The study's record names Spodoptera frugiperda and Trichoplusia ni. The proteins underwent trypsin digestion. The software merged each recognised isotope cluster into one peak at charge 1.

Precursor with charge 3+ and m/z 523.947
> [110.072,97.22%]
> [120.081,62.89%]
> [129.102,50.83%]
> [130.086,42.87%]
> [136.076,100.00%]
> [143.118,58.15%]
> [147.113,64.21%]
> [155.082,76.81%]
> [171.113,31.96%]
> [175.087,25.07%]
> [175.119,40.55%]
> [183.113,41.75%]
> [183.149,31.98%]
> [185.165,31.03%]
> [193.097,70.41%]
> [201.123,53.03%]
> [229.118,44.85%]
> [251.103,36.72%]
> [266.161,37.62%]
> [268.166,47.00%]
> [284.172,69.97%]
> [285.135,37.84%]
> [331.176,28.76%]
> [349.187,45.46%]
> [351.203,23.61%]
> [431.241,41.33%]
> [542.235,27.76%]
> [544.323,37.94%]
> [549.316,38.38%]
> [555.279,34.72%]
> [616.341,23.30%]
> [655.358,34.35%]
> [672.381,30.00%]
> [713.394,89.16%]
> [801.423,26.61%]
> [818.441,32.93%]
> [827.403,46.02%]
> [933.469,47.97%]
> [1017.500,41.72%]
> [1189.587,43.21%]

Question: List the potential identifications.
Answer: LPGITADTEQLFHK [high, 98%]

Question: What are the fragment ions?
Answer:
  110.072 immonium H
  284.172 y2
  147.113 y1
  120.081 immonium F
  129.102 y1-H2O
  268.166 b3
  1189.587 y10
  130.086 y1-NH3
  1017.500 y8
  431.241 y3
  544.323 y4
  266.161 y2-H2O
  555.279 internal-PGITAD
  655.358 y5-NH3
  183.149 a2
  672.381 y5
  801.423 y6

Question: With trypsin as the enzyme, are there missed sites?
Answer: The peptide contains none.